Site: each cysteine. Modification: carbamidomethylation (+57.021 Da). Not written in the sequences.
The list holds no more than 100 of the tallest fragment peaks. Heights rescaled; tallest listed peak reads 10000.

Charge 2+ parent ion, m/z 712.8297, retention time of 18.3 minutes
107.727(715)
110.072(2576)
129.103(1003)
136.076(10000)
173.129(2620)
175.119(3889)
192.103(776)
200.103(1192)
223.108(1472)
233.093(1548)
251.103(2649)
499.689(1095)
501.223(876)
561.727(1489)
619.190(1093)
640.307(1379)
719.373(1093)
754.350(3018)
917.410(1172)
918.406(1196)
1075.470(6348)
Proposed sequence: YSVGTYNSSGAYR
Estimated confidence: 99%
Alternatives: none
Chemical formula: C62H89N17O22 | Precursor error: +5.6 ppm | Bond coverage: 5 of 12 | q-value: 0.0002 | Species: Mus musculus | Observed mass: 1423.645 Da | Residues the ladder does not order: Y1-S2, V3-T5, S8-Y12
Peak annotations: immonium Y (136.08), y_1 (175.12), a_2 (223.11), b_2-H2O (233.09), b_2 (251.10), y_9-NH3++ (501.22), y_6 (640.31), y_7 (754.35), y_8 (917.41), y_8 iso1 (918.41)

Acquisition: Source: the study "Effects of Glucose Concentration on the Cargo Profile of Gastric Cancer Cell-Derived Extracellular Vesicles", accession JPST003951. Origin (species): Mus musculus. The sample: strain: GAN-KP gastric cancer cells; material: extracellular vesicles from conditioned medium. enzyme=trypsin. Mass spectrometer: Q Exactive.